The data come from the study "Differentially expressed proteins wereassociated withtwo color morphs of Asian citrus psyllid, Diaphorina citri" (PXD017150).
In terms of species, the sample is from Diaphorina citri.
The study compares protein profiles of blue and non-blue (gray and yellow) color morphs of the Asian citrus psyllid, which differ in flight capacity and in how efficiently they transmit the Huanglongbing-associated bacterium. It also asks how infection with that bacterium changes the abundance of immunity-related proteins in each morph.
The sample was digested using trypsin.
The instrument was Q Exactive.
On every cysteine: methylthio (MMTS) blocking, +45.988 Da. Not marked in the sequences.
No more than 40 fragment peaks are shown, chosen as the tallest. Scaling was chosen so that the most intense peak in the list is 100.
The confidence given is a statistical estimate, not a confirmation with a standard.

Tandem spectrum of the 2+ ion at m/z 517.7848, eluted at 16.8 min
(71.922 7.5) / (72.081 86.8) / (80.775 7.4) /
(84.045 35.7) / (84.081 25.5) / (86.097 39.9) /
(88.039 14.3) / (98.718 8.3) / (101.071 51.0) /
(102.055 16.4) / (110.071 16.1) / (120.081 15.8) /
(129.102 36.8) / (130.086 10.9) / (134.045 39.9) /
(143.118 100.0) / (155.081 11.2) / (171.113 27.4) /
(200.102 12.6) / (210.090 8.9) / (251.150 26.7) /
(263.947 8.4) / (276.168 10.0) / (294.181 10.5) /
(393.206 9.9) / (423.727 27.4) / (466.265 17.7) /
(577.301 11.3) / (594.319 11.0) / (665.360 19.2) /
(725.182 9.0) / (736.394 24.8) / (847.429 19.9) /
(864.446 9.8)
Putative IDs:
1) AVQAAQTAFK (0.99)
Molecular formula: C46H75N13O14
Theoretical neutral mass: 1033.5556 Da
Precursor error: -0.6 ppm
From protein: Aldehyde dehydrogenase, mitochondrial (LOC103513271, A0A1S4EGB1)
Location: 79-88
Precursor neutral mass: 1033.555 Da
Residues the ladder does not order: A1-V2, T7-A8, F9-K10
Explained peaks:
294.181	y2
466.265	y4
594.319	y5
665.360	y6
736.394	y7
171.113	b2
129.102	y1-H2O
130.086	y1-NH3
276.168	y2-H2O
577.301	y5-NH3
847.429	y8-NH3
423.727	y8-H2O++
143.118	a2
200.102	int. QA
72.081	imm. V
84.045	imm. Q-NH3
84.081	imm. K-NH3
101.071	imm. Q
120.081	imm. F